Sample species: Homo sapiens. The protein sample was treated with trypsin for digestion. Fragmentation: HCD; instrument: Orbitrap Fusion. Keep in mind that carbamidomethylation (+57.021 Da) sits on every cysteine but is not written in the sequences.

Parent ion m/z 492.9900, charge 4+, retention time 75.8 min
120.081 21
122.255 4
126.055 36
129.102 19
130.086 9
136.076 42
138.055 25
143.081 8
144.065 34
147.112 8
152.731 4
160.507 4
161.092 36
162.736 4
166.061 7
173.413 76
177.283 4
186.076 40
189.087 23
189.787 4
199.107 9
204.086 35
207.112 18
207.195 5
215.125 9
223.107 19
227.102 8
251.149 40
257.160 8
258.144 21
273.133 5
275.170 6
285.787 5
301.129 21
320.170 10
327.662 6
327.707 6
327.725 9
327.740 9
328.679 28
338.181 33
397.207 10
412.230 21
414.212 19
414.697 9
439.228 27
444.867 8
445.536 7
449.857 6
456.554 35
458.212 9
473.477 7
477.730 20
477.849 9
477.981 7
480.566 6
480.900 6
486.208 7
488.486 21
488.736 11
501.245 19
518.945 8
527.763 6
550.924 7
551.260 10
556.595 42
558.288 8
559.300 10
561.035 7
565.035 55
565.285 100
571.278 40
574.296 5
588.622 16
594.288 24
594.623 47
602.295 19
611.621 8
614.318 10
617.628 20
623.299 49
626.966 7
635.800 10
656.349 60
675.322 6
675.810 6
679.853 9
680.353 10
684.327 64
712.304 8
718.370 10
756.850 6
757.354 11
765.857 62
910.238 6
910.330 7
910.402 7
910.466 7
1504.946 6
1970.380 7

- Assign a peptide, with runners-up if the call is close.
    TSLHYPESFNHPFHQK (99%)

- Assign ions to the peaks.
  684.327 y(11)++
765.857 y(12)++
656.349 y(5)
623.299 y(15)+++
594.623 y(14)+++ 13C
556.595 y(13)+++
136.076 immonium Y
571.278 y(9)++
251.149 internal LH
161.092 a(2)
456.554 y(11)+++
338.181 internal SLH
328.679 y(5)++
439.228 b(4)
594.288 y(14)+++
189.087 b(2)
488.486 precursor-H2O++++
120.081 immonium F
258.144 y(2)-NH3
412.230 y(3)
301.129 internal HY
129.102 y(1)-H2O
414.212 internal LHY
602.295 b(5)
501.245 internal SLHY
488.736 precursor-NH3++++
757.354 y(12)-H2O++ 13C
635.800 y(10)++
320.170 internal SLH-H2O
397.207 y(6)++
559.300 y(4)
130.086 y(1)-NH3
199.107 internal PE-CO
458.212 b(8)++
414.697 b(7)++
227.102 internal PE
712.304 internal PESFNH
257.160 y(2)-H2O
147.112 y(1)
486.208 internal SFNH
756.850 y(12)-H2O++
675.810 y(11)-NH3++
527.763 y(8)++
275.170 y(2)
675.322 y(11)-H2O++
273.133 internal HY-CO
574.296 a(5)